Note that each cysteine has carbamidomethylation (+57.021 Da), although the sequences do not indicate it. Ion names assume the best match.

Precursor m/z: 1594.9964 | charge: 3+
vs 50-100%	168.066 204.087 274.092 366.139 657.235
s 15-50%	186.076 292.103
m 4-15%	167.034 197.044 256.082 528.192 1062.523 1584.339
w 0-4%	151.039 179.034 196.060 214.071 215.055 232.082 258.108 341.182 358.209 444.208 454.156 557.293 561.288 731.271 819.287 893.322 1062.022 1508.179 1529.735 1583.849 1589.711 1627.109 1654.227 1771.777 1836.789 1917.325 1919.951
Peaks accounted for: 358.209 y3 +PNK; 444.208 b4; 557.293 b5 +I; 341.182 y3-NH3; 168.066 HexNAc-2H2O oxonium; 186.076 HexNAc-H2O oxonium; 204.087 HexNAc oxonium; 274.092 NeuAc-H2O oxonium; 292.103 NeuAc oxonium; 366.139 HexHexNAc oxonium; 528.192 Hex2HexNAc oxonium; 657.235 HexHexNAcNeuAc oxonium; 1062.022 Y1 2+; 1919.951 Y0; 258.108 internal QE; 1062.523 Y1 2+ 13C
Top candidate: SVQEIQATFFYFTPN(+2861.00)K with an M+2 precursor 0.90
Monoisotopic mass: 4779.9466 Da; Explained intensity: 86%; Bonds covered: 3 of 15; Precursor neutral mass: 4781.967 Da (M+2 peak); Order not shown by the fragments: S1-E4, Q6-T13, P14-K16

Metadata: Recorded for this sample: material: plasma. The proteins were cleaved with trypsin. Fragmented using HCD.